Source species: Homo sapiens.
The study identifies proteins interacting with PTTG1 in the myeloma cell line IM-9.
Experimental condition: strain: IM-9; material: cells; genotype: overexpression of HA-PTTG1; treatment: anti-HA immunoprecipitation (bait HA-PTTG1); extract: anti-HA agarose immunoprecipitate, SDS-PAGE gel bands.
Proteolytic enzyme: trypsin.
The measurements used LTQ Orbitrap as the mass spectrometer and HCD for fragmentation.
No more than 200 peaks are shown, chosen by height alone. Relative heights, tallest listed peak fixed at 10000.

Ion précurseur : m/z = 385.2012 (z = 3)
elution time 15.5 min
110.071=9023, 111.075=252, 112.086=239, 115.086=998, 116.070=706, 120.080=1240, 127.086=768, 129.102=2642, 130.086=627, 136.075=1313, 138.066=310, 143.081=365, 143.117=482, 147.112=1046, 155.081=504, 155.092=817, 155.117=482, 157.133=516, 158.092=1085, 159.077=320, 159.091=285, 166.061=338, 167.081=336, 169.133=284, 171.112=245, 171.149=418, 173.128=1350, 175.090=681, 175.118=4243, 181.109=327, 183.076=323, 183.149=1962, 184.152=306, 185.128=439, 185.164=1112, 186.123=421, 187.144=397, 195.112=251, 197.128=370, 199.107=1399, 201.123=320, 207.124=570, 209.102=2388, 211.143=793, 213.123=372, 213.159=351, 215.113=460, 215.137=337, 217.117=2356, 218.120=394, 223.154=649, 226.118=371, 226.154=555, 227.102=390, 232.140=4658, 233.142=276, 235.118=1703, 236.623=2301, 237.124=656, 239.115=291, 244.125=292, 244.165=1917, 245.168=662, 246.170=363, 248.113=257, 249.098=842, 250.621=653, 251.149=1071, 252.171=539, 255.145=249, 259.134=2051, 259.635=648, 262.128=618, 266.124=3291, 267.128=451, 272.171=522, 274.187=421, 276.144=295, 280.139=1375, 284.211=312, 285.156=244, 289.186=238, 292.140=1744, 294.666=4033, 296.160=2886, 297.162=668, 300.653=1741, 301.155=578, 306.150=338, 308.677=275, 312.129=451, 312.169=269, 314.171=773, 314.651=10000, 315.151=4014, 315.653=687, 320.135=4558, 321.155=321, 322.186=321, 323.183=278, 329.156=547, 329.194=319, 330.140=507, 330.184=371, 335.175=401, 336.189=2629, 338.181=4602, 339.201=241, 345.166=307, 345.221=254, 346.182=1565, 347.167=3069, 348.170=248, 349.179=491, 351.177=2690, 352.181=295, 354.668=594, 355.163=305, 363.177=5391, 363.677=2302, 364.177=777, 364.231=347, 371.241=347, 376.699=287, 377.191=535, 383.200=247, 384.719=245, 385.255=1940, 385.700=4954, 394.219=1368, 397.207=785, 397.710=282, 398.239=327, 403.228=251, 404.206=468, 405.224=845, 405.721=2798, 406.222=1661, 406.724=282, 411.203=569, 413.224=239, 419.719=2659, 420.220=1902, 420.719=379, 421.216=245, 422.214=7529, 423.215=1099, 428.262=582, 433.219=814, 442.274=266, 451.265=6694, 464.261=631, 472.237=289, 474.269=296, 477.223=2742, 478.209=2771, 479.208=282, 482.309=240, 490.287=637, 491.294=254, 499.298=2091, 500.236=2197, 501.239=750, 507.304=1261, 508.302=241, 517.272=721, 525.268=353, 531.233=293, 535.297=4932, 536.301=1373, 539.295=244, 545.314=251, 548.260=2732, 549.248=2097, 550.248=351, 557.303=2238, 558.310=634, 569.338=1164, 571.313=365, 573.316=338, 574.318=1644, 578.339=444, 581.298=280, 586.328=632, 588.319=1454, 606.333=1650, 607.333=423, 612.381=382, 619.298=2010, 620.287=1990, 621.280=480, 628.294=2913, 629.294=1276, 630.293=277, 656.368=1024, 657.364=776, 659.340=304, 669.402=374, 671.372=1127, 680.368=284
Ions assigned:
imm H	110.071
b5	422.214
b6	535.297
y2	232.140
y1	175.118
b7-H2O^2	294.666
y4	477.223
y5	548.260
b4	351.177
b2	209.102
y6	619.298
b7	606.333
y3	346.182
b7-H2O	588.319
b3	280.139
b6 isotope	536.301
a5	394.219
a6	507.304
b5 isotope	423.215
y1-NH3	158.092
b3-H2O	262.128
y3-NH3	329.156
b5-H2O	404.206
y2-NH3	215.113
a7	578.339
b7 isotope	607.333
b8-H2O^2	330.184
a2	181.109
b4 isotope	352.181
y5-NH3	531.233
y4^2	239.115
a4	323.183
y2 isotope	233.142
imm H isotope	111.075
internal AAAA	285.156
a6 isotope	508.302
imm R-NH3	112.086
First choice: HAAAALAAMNGR, 99%
Chemical formula: C47H80N18O14S; Mass error: -0.4 ppm; Share of listed intensity explained: 28%; Bond coverage: 10 of 11; Protein match: Cytotoxic granule associated RNA binding protein TIA1 (TIA1, P31483); Protein positions: 58-69; Observed mass: 1152.582 Da; Order not shown by the fragments: H1-A2